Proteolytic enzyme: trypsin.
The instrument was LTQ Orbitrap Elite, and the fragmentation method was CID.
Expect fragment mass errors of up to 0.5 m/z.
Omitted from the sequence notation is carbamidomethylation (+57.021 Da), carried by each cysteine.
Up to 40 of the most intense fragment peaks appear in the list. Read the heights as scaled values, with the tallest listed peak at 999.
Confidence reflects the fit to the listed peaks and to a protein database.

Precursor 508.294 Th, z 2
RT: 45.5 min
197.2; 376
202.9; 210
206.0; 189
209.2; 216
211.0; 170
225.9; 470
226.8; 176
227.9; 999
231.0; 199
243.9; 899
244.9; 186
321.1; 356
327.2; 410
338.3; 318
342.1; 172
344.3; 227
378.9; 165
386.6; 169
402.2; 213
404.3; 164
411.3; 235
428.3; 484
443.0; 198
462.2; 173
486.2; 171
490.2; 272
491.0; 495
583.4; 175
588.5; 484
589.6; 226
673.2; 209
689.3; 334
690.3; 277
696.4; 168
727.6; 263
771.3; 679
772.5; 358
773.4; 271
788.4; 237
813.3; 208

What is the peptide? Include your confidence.
INVTPSAVSK - high

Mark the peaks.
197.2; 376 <?>
202.9; 210 <?>
206.0; 189 <?>
209.2; 216 <?>
211.0; 170 <b2-NH3>
225.9; 470 <?>
226.8; 176 <?>
227.9; 999 <b2>
231.0; 199 <?>
243.9; 899 <?>
244.9; 186 <?>
321.1; 356 <?>
327.2; 410 <b3>
338.3; 318 <?>
342.1; 172 <?>
344.3; 227 <?>
378.9; 165 <?>
386.6; 169 <?>
402.2; 213 <?>
404.3; 164 <y4>
411.3; 235 <b4-NH3>
428.3; 484 <b4>
443.0; 198 <?>
462.2; 173 <?>
486.2; 171 <?>
490.2; 272 <?>
491.0; 495 <y5>
583.4; 175 <?>
588.5; 484 <y6>
589.6; 226 <y6 iso1>
673.2; 209 <?>
689.3; 334 <y7>
690.3; 277 <?>
696.4; 168 <?>
727.6; 263 <?>
771.3; 679 <?>
772.5; 358 <?>
773.4; 271 <?>
788.4; 237 <y8>
813.3; 208 <?>